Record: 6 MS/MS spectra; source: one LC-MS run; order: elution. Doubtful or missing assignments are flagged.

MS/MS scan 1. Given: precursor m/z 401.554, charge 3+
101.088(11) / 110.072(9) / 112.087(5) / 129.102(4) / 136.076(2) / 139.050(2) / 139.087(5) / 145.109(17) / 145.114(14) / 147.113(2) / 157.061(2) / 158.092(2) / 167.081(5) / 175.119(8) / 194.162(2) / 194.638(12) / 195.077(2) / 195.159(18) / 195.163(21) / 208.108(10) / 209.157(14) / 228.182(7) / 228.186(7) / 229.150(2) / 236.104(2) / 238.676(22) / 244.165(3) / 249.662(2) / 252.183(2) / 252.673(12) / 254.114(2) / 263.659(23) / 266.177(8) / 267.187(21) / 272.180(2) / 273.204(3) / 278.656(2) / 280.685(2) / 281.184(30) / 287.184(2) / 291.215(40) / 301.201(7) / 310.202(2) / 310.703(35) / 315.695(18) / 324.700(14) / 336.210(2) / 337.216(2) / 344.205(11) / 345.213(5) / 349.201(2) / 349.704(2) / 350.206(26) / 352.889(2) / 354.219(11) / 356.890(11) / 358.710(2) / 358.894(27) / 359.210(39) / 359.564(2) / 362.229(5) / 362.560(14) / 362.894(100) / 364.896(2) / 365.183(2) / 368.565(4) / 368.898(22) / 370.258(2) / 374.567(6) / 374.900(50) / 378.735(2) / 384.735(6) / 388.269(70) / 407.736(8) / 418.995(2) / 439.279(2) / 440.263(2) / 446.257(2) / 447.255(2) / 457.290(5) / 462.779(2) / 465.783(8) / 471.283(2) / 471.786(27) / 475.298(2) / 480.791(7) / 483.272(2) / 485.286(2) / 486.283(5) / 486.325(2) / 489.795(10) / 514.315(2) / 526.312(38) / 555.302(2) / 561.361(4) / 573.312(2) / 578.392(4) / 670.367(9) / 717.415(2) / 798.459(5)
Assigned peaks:
| m/z | ion |
|---|---|
| 291.215 | y1 +K(+144.10) |
| 388.269 | y2 +P |
| 194.638 | y2^2+ |
| 209.157 | b1^2+ +(+144.10)-K(+144.10) |
| 252.673 | b2^2+ +S |
| 561.361 | b3 +G |
| 281.184 | b3^2+ |
| 324.700 | b4^2+ +S |
| 273.204 | y1-H2O |
| 370.258 | y2-H2O |
| 457.290 | y3-H3PO4 |
| 229.150 | y3-H3PO4^2+ |
| 486.325 | b2-H2O |
| 272.180 | b3-H2O^2+ |
| 315.695 | b4-H2O^2+ |
| 717.415 | b5-H3PO4 |
| 359.210 | b5-H3PO4^2+ |
| 407.736 | b6-H3PO4^2+ |
| 368.898 | precursor-H3PO4^3+ |
| 145.109 | intact tag |
Best match: (+144.10)-K(+144.10)SGSS(+79.97)PK(+144.10), probability 85% or (+144.10)-K(+144.10)SGS(+79.97)SPK(+144.10), probability 15%
The fragments leave the site open.
Formula: C40[13C]9H88N12[15N]3O17P
Monoisotopic mass: 1201.6433 Da
Intensity explained: 31%
Bonds covered: 6 of 6

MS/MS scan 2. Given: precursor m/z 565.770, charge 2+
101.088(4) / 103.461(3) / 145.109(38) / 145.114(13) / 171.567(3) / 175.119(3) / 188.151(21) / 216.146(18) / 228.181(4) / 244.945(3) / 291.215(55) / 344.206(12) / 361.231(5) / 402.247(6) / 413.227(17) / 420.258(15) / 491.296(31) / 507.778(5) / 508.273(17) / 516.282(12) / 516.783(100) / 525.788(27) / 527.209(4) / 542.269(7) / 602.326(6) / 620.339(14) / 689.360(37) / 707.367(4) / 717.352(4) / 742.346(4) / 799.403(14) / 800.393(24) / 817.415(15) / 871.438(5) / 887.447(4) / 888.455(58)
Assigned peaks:
| m/z | ion |
|---|---|
| 291.215 | y1 +K(+144.10) |
| 420.258 | y2 +E |
| 491.296 | y3 +A |
| 620.339 | y4 +E |
| 216.146 | b1 +(+144.10)-A |
| 344.206 | b2 +Q |
| 402.247 | y2-H2O |
| 602.326 | y4-H2O |
| 689.360 | y5-H3PO4 |
| 817.415 | y6-H3PO4 |
| 413.227 | b3-H3PO4 |
| 542.269 | b4-H3PO4 |
| 742.346 | b6-H3PO4 |
| 188.151 | a1 |
| 516.783 | precursor-H3PO4^2+ |
| 145.109 | intact tag |
Best match: (+144.10)-AQS(+79.97)EAEK(+144.10), probability 99%
Formula: C38[13C]6H76N11[15N]2O19P
Monoisotopic mass: 1129.5260 Da
Intensity explained: 65%
Bonds covered: 6 of 6

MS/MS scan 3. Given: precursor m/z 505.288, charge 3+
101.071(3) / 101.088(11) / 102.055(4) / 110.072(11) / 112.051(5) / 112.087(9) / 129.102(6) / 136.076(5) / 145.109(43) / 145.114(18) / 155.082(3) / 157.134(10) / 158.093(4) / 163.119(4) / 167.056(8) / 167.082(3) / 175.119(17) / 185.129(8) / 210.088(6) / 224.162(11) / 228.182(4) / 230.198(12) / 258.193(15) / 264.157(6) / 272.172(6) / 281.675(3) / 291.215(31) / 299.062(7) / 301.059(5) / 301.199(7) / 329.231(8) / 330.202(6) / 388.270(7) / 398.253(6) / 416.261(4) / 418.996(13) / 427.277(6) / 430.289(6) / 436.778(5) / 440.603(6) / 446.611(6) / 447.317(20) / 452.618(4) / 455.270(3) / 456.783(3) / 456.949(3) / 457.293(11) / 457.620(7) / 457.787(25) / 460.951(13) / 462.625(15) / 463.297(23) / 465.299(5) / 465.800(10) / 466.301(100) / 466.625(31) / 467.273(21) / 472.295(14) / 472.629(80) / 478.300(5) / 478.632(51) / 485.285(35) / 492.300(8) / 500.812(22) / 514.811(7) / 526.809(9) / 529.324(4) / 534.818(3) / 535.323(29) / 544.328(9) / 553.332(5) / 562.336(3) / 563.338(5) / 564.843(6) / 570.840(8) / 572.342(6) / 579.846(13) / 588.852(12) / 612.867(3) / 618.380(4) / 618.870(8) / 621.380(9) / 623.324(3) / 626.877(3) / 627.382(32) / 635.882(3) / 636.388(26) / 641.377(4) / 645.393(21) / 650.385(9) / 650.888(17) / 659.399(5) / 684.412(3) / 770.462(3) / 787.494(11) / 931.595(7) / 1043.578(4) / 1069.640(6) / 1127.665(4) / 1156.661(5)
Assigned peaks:
| m/z | ion |
|---|---|
| 291.215 | y1 +K(+144.10) |
| 447.317 | y2 +R |
| 224.162 | y2^2+ |
| 281.675 | y3^2+ +D |
| 931.595 | y5 +PK(+144.10) |
| 466.301 | y5^2+ |
| 258.193 | b1 +(+144.10)-L |
| 329.231 | b2 +A |
| 416.261 | b3 +S |
| 430.289 | y2-NH3 |
| 544.328 | y3-H2O |
| 457.293 | y5-H2O^2+ |
| 457.787 | y5-NH3^2+ |
| 500.812 | y6-H3PO4^2+ |
| 579.846 | y8-H3PO4^2+ |
| 398.253 | b3-H2O |
| 485.285 | b4-H3PO4 |
| 563.338 | b8-H3PO4^2+ |
| 230.198 | a1 |
| 388.270 | a3 |
| 472.629 | precursor-H3PO4^3+ |
| 112.087 | R-NH3 immonium |
| 145.109 | intact tag |
Best match: (+144.10)-LASS(+79.97)PK(+144.10)DRK(+144.10), probability 99%
Formula: C54[13C]9H113N17[15N]3O20P
Monoisotopic mass: 1512.8391 Da
Intensity explained: 41%
Bonds covered: 7 of 8

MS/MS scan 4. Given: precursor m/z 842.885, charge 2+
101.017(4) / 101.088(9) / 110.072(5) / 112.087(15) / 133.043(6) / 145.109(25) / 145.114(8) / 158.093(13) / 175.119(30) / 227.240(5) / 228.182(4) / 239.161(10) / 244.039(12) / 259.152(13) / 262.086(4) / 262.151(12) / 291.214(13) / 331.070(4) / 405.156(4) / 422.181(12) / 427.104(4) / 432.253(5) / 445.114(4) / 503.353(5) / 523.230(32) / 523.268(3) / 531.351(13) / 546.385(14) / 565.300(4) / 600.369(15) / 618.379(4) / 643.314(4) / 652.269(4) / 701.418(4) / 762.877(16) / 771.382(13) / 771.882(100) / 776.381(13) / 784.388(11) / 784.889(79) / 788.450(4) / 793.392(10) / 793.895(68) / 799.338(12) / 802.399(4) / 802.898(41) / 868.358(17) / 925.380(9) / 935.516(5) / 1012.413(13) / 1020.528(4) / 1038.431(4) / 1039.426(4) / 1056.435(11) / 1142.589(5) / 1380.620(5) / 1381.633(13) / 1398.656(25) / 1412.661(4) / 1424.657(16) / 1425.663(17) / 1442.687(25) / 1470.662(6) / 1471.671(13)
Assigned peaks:
| m/z | ion |
|---|---|
| 175.119 | y1 +R |
| 262.151 | y2 +S |
| 422.181 | y3 +C(+57.02) |
| 523.230 | y4 +T |
| 652.269 | y5 +E |
| 799.338 | y6 +F |
| 259.152 | b1 +(+144.10)-N |
| 531.351 | b2 +K(+144.10) |
| 618.379 | b3 +S |
| 158.093 | y1-NH3 |
| 405.156 | y3-NH3 |
| 868.358 | y7-H3PO4 |
| 1056.435 | y9-H3PO4 |
| 600.369 | b3-H2O |
| 701.418 | b4-H2O |
| 788.450 | b5-H3PO4 |
| 935.516 | b6-H3PO4 |
| 1412.661 | b10-H3PO4 |
| 503.353 | a2 |
| 793.895 | precursor-H3PO4^2+ |
| 112.087 | R-NH3 immonium |
| 133.043 | C(cam) immonium |
| 145.109 | intact tag |
Best match: (+144.10)-NK(+144.10)STS(+79.97)FETC(+57.02)SR, probability 95%
Formula: C60[13C]6H110N19[15N]2O26PS
Monoisotopic mass: 1683.7531 Da
Intensity explained: 37%
Bonds covered: 9 of 10

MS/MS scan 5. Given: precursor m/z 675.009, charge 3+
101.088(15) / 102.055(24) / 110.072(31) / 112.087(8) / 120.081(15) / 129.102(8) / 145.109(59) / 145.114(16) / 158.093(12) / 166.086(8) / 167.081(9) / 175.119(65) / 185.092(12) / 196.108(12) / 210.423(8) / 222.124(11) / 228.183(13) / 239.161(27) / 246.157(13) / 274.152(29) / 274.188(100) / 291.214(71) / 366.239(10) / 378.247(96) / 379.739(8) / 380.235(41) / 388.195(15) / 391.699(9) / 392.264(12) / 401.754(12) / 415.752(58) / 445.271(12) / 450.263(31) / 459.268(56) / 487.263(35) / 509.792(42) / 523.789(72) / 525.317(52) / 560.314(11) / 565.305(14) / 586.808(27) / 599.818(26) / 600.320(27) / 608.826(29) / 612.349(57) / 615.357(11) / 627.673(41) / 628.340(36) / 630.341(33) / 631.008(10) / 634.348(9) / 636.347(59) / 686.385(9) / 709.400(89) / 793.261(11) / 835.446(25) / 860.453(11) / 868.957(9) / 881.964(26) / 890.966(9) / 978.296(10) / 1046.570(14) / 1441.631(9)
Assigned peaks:
| m/z | ion |
|---|---|
| 291.214 | y1 +K(+144.10) |
| 378.247 | y2 +S |
| 525.317 | y3 +F |
| 612.349 | y4 +S |
| 709.400 | y5 +P |
| 274.152 | b1 +(+144.10)-E |
| 388.195 | b2 +N |
| 487.263 | b3 +V |
| 380.235 | b4^2+ +K(+144.10) |
| 415.752 | b5^2+ +A |
| 459.268 | b6^2+ +S |
| 1046.570 | b7 +E |
| 523.789 | b7^2+ |
| 274.188 | y1-NH3 |
| 450.263 | b6-H2O^2+ |
| 565.305 | b8-H3PO4^2+ |
| 608.826 | b9-H3PO4^2+ |
| 246.157 | a1 |
| 167.081 | int SP-H2O |
| 185.092 | int SP |
| 560.314 | int K(+144.10)ASE |
| 102.055 | E immonium |
| 120.081 | F immonium |
| 145.109 | intact tag |
Best match: (+144.10)-ENVK(+144.10)ASET(+79.97)SPSFSK(+144.10), probability 55% or (+144.10)-ENVK(+144.10)ASETS(+79.97)PSFSK(+144.10), probability 45%
The fragments leave the site open.

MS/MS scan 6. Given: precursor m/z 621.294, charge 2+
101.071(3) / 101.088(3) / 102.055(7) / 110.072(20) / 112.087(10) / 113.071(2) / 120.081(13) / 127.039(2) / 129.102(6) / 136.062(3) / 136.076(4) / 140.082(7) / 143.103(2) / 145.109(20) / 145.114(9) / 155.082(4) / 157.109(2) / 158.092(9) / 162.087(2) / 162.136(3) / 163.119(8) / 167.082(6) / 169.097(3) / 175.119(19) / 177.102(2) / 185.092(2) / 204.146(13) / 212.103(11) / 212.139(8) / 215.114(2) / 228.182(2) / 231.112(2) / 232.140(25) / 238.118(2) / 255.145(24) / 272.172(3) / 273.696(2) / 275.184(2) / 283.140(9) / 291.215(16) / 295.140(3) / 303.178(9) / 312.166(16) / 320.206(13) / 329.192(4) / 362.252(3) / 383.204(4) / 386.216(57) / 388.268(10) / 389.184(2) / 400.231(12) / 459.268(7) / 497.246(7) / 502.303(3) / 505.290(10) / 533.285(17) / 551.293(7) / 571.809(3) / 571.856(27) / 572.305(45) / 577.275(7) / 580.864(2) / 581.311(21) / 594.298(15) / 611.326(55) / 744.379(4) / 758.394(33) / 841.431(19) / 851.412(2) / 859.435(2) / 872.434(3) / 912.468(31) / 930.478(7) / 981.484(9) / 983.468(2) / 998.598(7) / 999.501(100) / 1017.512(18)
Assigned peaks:
| m/z | ion |
|---|---|
| 175.119 | y1 +R |
| 272.172 | y2 +P |
| 329.192 | y3 +G |
| 400.231 | y4 +A |
| 611.326 | y6 +PN |
| 758.394 | y7 +F |
| 232.140 | b1 +(+144.10)-S |
| 303.178 | b2 +A |
| 157.109 | y1-H2O |
| 158.092 | y1-NH3 |
| 255.145 | y2-NH3 |
| 312.166 | y3-NH3 |
| 383.204 | y4-NH3 |
| 497.246 | y5-NH3 |
| 594.298 | y6-NH3 |
| 841.431 | y8-H3PO4 |
| 912.468 | y9-H3PO4 |
| 386.216 | b3-H3PO4 |
| 533.285 | b4-H3PO4 |
| 744.379 | b6-H3PO4 |
| 872.434 | b8-H3PO4 |
| 204.146 | a1 |
| 275.184 | a2 |
| 572.305 | precursor-H3PO4^2+ |
| 155.082 | int GP |
| 212.103 | int PN |
| 283.140 | int PNA |
| 112.087 | R-NH3 immonium |
| 120.081 | F immonium |
| 145.109 | intact tag |
Best match: (+144.10)-SAT(+79.97)FPNAGPR, probability 99%
Formula: C48[13C]3H81N15[15N]O18P
Monoisotopic mass: 1240.5723 Da
Intensity explained: 55%
Bonds covered: 8 of 9

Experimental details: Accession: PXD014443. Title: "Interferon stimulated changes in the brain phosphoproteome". Taxon: Mus musculus. Conditions of this sample: material: primary astrocytes; extract: singly phosphorylated peptides; fraction: 2. Proteolysis was carried out with trypsin. The instrument was Q Exactive.